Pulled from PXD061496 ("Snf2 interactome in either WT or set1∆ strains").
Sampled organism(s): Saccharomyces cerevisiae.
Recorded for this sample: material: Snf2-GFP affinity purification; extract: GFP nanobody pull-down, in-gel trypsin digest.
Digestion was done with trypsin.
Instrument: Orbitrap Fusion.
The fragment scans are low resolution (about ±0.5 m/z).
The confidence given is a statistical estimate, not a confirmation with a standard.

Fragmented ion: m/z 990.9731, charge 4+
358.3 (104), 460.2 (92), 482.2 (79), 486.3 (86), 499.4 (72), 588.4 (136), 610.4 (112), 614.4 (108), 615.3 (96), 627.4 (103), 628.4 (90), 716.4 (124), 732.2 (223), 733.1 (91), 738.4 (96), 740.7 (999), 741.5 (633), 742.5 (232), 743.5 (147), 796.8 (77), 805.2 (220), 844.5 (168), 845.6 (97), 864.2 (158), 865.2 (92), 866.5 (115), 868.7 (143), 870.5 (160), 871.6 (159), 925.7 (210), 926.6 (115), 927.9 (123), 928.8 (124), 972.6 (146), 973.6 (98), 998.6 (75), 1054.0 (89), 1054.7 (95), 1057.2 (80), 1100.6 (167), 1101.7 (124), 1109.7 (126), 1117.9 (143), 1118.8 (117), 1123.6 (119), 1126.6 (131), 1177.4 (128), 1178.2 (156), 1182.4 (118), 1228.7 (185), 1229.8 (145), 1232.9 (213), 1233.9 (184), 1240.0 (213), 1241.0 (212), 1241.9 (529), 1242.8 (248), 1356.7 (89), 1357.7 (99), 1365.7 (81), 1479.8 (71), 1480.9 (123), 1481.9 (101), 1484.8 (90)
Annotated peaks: 740.7 y12^2+, 805.2 y13^2+, 1228.7 b10, 844.5 b7, 1100.6 b9, 870.5 y7, 972.6 b8, 1229.8 b10 13C, 588.4 b5, 1126.6 y9, 1177.4 b19^2+, 1101.7 b9 13C, 716.4 b6, 1480.9 y12, 1182.4 y19^2+, 614.4 y5, 358.3 y3, 1481.9 y12 13C, 973.6 b8 13C, 845.6 b7 13C, 460.2 b4, 1484.8 b12, 1054.0 y17^2+, 1356.7 b11, 486.3 y4, 1365.7 y11-H2O, 998.6 y8
Matches:
* FQALQQQQQQQQNQQQQNQQPQQ[Deamidated]QQQQQQNPK (long shot)
* FQALQQQQQQQQNQQQQN[Deamidated]QQPQQQQQQQQNPK (long shot)
* FQALQQQQQQQQNQQQQNQQPQ[Deamidated]QQQQQQQNPK (long shot)
* FQALQQQQQQQQNQQQQNQ[Deamidated]QPQQQQQQQQNPK (long shot)
Precursor neutral mass: 3959.863 Da